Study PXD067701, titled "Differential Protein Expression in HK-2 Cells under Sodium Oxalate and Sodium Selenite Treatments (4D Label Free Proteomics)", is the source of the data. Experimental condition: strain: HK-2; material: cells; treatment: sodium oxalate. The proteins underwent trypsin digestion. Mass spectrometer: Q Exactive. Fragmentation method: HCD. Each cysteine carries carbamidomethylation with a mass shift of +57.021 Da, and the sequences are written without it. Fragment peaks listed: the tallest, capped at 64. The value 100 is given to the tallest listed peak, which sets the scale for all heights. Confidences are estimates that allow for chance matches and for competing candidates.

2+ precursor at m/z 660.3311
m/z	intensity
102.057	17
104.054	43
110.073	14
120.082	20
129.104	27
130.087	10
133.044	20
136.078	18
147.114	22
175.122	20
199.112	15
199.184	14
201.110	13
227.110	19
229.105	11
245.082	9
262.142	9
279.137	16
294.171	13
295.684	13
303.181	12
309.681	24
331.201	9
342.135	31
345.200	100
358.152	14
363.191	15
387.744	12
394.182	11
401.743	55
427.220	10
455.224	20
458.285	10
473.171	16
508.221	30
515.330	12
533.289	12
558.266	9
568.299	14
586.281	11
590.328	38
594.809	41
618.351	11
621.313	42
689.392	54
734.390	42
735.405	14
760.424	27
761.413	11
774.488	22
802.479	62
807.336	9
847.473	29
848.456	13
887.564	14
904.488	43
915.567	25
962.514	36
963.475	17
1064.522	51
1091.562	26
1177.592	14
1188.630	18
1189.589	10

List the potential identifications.
MPEDIIINCSK
ID confidence: 0.99

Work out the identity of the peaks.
{"102.057": "imm E", "104.054": "imm M", "129.104": "y1-H2O", "130.087": "y1-NH3", "133.044": "imm C(cam)", "147.114": "y1", "201.110": "a2", "229.105": "b2", "342.135": "internal PED", "358.152": "b3", "394.182": "y3", "473.171": "b4", "508.221": "y4", "586.281": "y10-NH3^2+", "594.809": "y10^2+", "621.313": "y5", "734.390": "y6", "847.473": "y7", "962.514": "y8", "1091.562": "y9", "1188.630": "y10"}